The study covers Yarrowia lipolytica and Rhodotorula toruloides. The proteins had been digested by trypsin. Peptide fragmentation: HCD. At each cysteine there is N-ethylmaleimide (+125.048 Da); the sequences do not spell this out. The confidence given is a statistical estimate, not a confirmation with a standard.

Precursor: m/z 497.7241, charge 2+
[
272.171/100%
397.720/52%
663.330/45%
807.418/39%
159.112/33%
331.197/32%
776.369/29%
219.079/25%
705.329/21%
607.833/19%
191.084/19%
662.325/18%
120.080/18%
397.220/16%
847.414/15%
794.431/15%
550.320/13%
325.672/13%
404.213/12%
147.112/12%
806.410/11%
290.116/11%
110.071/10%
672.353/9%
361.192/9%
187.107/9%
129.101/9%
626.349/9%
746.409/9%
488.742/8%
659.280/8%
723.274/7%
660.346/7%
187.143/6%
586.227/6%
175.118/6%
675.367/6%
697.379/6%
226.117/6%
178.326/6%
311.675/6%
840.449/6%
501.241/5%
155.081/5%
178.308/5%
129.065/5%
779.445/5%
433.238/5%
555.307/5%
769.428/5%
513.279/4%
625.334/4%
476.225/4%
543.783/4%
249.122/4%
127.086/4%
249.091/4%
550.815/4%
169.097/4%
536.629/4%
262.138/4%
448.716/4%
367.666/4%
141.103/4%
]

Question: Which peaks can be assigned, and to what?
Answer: 175.118 is y1 +R; 272.171 is y2 +P; 501.241 is y4 +ND; 705.329 is y6 +GF; 776.369 is y7 +A; 219.079 is b2 +M[Oxidation]A; 290.116 is b3 +A; 723.274 is b7; 155.081 is b2-CH4SO; 226.117 is b3-CH4SO; 659.280 is b7-CH4SO; 191.084 is a2; 120.080 is immonium F

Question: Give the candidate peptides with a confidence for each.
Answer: M[Oxidation]AAGFNDPR 99%